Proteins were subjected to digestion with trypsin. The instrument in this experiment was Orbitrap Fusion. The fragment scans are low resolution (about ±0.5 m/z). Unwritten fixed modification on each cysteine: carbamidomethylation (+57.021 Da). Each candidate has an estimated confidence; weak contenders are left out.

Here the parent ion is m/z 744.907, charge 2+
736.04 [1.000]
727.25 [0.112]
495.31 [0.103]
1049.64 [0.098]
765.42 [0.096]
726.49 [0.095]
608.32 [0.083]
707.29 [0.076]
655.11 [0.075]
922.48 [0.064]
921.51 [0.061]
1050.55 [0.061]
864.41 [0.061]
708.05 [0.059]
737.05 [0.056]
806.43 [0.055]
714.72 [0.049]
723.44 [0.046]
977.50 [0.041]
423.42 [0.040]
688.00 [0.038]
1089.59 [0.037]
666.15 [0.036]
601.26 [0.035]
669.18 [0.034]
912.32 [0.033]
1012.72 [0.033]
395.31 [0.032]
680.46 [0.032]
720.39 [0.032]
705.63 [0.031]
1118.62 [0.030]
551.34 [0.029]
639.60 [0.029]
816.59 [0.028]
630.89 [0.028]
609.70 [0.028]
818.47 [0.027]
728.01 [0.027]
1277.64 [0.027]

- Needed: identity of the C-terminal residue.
  Lysine, i.e. K.

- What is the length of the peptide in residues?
  Residue count: 13.

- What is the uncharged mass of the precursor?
  Result 1487.799 Da; calc: (m/z − 1.00728) × 2.

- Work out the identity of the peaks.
  736.04 parent-H2O++, 495.31 y(4), 1049.64 y(9), 765.42 b(7)-NH3, 608.32 y(5), 707.29 y(6), 921.51 y(8), 1050.55 y(9) isotope, 864.41 b(8)-NH3, 806.43 y(7), 977.50 b(9)-NH3, 551.34 b(5)-NH3

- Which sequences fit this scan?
    QPTLQDVVLGQYK - 99%

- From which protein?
  Glucose-6-phosphate 1-dehydrogenase (KP509_04G083200, A0A8T2UYT3), residues 466 to 478.

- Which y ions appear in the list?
  y4, y5, y6, y7, y8 and y9.

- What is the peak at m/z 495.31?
  The m/z 495.31 peak is y(4), meaning the last 4 residues (GQYK), charge 1+.